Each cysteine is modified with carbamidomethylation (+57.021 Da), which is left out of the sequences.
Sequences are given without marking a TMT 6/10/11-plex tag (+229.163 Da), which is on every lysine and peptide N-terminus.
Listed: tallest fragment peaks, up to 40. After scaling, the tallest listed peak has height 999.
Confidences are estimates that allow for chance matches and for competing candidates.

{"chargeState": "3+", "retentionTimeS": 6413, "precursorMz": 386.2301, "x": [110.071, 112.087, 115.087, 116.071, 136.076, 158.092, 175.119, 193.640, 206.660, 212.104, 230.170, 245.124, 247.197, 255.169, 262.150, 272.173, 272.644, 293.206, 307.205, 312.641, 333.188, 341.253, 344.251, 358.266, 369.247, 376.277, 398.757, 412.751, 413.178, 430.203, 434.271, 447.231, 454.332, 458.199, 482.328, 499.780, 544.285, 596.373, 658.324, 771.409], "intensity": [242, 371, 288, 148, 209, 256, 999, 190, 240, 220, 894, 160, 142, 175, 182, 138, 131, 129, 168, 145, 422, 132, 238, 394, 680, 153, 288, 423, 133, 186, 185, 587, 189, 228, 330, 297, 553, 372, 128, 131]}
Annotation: {"y1": 175.12, "y2": 262.15, "y3": 333.19, "y4": 447.23, "y5": 544.29, "y5^2": 272.64, "y6": 658.32, "y7": 771.41, "b1^2": 193.64, "b3^2": 307.21, "b5^2": 412.75, "y1-NH3": 158.09, "y2-NH3": 245.12, "y4-NH3": 430.20, "b2-NH3": 482.33, "b3-NH3": 596.37, "internal NP": 212.10, "R-NH3 immonium": 112.09, "tag ion": 230.17}
Match: RLNPNASR
How sure: high, 99%
Elemental formula: C45[13C]4H86N17[15N]O14; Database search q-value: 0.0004; Source protein: RNA-binding protein NOB1 (Nob1, Q8BW10); Organism: Mus musculus

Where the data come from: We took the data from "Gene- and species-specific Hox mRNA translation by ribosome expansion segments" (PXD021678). The sample derives from Mus musculus. Sample details: strain: C3H/10T1/2; material: cell lysate; extract: 4xS1m aptamer RNA pulldown, RNase A eluate. Proteolysis: trypsin. Tandem mass spectra were obtained on LTQ Orbitrap Elite by means of HCD fragmentation.